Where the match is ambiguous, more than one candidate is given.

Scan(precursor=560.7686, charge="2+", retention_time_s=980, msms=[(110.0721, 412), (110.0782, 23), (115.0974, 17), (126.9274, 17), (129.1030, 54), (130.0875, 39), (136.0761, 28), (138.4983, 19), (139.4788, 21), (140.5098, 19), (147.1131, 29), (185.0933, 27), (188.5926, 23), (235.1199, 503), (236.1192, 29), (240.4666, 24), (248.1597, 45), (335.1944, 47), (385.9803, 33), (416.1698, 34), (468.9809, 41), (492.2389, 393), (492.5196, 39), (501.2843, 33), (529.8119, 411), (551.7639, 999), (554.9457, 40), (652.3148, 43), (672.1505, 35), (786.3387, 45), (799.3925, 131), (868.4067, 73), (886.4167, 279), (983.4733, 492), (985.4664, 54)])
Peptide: HPSFTSESTK
Conf.: 99%
Molecular formula: C48H73N13O18; Bond coverage: 7 of 9; Protein: DNA polymerase beta (POLB, P06746); Protein's organism: Homo sapiens; Precursor neutral mass: 1119.523 Da; Order not fixed by the main ion series: T5-E7
What each peak is: {"147.1131": "y1 +K", "248.1597": "y2 +T", "335.1944": "y3 +S", "652.3148": "y6 +TSE", "799.3925": "y7 +F", "886.4167": "y8 +S", "983.4733": "y9 +P", "492.2389": "y9++", "235.1199": "b2 +HP", "786.3387": "b7", "129.1030": "y1-H2O", "130.0875": "y1-NH3", "868.4067": "y8-H2O", "551.7639": "p-H2O++", "185.0933": "internal PS", "110.0721": "Imm-H"}

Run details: Species: Homo sapiens. Peptides were fragmented with HCD.